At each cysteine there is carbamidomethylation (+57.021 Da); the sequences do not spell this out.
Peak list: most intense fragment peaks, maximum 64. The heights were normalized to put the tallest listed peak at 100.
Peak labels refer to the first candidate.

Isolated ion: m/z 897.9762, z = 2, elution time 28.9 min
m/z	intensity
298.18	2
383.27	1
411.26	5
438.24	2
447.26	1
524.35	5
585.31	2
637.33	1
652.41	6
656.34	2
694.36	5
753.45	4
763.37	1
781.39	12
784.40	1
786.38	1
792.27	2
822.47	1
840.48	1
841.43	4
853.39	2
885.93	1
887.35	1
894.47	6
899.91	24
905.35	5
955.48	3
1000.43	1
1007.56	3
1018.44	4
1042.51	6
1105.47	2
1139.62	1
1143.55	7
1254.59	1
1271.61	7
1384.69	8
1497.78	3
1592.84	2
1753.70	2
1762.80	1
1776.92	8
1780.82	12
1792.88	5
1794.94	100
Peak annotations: y4 438.24, y5 585.31, y6 656.34, y8 784.40, y9 841.43, y10 955.48, y11 1042.51, y12 1143.55, y13 1271.61, y14 1384.69, y15 1497.78, b3 298.18, b4 411.26, b5 524.35, b6 652.41, b7 753.45, b8 840.48, b12 1139.62, y13-NH3 1254.59, a4 383.27, precursor 1794.94
Likeliest peptide: SPIIIQTSNGGAAFYAGK
How sure: 0.99
Mods: none | Formula: C81H127N21O25 | Precursor error: +3.7 ppm | Share of listed intensity explained: 63% | Neutral mass: 1793.938 Da | Stretches of unproven order: S1-I3, G11-A12, Y15-K18

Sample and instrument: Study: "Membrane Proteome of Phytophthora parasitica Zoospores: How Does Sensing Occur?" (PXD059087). Material from Phytophthora nicotianae was analysed. Experimental condition: material: zoospore flagella membrane fraction; time: zoospore stage; medium: V8 liquid medium, then 2% water agar for 7 days, zoospores released in water; extract: membrane-enriched (Mem-PER), SDS-PAGE gel band in-gel tryptic digest. The proteins were cleaved with trypsin. Measured on timsTOF Pro.